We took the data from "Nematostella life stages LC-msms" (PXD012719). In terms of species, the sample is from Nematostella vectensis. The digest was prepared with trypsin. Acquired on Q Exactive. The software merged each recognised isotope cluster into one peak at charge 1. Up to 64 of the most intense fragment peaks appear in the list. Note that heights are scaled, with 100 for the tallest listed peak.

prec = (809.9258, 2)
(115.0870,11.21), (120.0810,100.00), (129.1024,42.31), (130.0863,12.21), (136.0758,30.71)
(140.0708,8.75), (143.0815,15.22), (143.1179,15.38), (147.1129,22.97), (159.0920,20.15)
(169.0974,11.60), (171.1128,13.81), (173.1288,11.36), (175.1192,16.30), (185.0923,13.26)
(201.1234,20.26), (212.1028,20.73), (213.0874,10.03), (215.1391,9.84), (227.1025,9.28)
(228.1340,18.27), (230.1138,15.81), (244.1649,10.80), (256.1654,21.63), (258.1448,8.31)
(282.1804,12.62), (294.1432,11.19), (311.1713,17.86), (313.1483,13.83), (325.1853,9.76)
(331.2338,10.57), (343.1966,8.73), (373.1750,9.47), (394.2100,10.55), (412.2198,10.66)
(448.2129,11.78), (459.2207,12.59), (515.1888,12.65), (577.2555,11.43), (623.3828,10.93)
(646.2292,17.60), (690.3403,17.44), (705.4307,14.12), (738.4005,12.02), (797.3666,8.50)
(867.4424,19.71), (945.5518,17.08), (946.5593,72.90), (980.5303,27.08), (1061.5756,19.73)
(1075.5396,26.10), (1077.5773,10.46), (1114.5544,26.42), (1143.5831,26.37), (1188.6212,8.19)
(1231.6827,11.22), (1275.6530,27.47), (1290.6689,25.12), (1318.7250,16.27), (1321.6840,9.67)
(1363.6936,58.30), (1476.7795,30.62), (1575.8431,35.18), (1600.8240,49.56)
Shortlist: {"QTVFYLEDYLTVK": 0.99}
Modifications: none | Elemental formula: C77H115N15O23 | Theoretical neutral mass: 1617.8290 Da | Precursor error: +5.0 ppm | Share of listed intensity explained: 32% | Protein match: type I protein arginine methyltransferase (NEMVEDRAFT_v1g179399, A7RLI7) | Protein positions: 323-335 | Organism: Nematostella vectensis | Measured neutral mass: 1617.837 Da | Order not shown by the fragments: Q1-T2, Y9-V12
Labelled peaks:
120.08 F immonium
129.10 y1-H2O
130.09 y1-NH3
136.08 Y immonium
147.11 y1
212.10 b2-H2O
213.09 b2-NH3
230.11 b2
311.17 b3-H2O
459.22 b4-NH3
623.38 y5
738.40 y6
867.44 y7
980.53 y8
1143.58 y9
1290.67 y10